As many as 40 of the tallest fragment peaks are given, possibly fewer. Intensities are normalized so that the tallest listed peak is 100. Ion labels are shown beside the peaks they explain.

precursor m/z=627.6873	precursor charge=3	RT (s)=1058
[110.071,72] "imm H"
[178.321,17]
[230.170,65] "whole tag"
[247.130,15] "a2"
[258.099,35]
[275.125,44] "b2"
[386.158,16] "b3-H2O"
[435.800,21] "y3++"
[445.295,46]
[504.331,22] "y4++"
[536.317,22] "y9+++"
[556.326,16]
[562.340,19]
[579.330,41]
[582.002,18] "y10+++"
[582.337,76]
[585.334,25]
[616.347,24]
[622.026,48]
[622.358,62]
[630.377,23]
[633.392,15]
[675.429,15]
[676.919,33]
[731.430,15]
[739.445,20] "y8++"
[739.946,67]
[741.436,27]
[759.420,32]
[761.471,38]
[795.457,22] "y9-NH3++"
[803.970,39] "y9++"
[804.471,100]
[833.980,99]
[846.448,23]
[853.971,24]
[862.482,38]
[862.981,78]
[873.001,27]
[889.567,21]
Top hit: HHEEEIVHHK[TMT6plex]K[TMT6plex]
Probability correct: 0.60
Neutral mass: 1880.040 Da

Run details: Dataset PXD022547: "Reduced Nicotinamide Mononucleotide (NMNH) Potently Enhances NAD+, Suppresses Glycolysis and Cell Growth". Sample species: Homo sapiens. Recorded for this sample: material: cultured cells. Protease for the digest: trypsin. Recorded with HCD fragmentation (instrument: Orbitrap Fusion Lumos).